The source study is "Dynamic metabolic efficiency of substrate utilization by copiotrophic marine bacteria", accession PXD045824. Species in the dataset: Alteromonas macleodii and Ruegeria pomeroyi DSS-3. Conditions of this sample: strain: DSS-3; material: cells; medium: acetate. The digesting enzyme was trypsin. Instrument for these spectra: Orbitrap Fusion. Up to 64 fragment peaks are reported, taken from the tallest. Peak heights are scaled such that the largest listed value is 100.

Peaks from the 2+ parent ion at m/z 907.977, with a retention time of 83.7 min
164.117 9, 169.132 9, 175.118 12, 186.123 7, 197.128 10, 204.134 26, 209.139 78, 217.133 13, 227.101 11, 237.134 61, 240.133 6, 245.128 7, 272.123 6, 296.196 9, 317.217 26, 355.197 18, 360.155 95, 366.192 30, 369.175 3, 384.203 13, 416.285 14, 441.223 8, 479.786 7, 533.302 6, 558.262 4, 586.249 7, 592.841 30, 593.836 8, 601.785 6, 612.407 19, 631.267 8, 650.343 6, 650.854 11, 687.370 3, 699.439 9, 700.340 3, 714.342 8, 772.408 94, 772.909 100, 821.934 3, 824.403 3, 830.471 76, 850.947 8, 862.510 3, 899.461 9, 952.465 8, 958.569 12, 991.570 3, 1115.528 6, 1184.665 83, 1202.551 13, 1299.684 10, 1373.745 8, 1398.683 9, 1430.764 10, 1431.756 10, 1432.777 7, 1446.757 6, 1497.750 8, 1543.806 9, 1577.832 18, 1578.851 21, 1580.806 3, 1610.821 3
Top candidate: HVFGPGGTAQYSPVVLGK with an M+1 precursor
Probability correct: 0.90
Modified residues: none
Chemical formula: C84H128N22O23
Matched intensity: 36%
Cleavages seen: 10 of 17
Identified fragments:
164.117 9 ?, 169.132 9 ?, 175.118 12 ?, 186.123 7 y2-18, 197.128 10 ?, 204.134 26 y2, 209.139 78 a2, 217.133 13 ?, 227.101 11 ?, 237.134 61 b2, 240.133 6 ?, 245.128 7 ?, 272.123 6 ?, 296.196 9 int. PVV, 317.217 26 y3, 355.197 18 ?, 360.155 95 ?, 366.192 30 b3-18, 369.175 3 ?, 384.203 13 b3, 416.285 14 y4, 441.223 8 b4, 479.786 7 ?, 533.302 6 ?, 558.262 4 b11(2+), 586.249 7 ?, 592.841 30 ?, 593.836 8 ?, 601.785 6 b12(2+), 612.407 19 y6, 631.267 8 ?, 650.343 6 ?, 650.854 11 ?, 687.370 3 y14(2+), 699.439 9 y7, 700.340 3 ?, 714.342 8 ?, 772.408 94 ?, 772.909 100 ?, 821.934 3 ?, 824.403 3 b9, 830.471 76 ?, 850.947 8 ?, 862.510 3 y8, 899.461 9 ?, 952.465 8 b10, 958.569 12 ?, 991.570 3 ?, 1115.528 6 b11, 1184.665 83 ?, 1202.551 13 b12, 1299.684 10 ?, 1373.745 8 y14, 1398.683 9 b14, 1430.764 10 y15, 1431.756 10 y15 iso1, 1432.777 7 ?, 1446.757 6 ?, 1497.750 8 b15, 1543.806 9 ?, 1577.832 18 y16, 1578.851 21 ?, 1580.806 3 ?, 1610.821 3 b16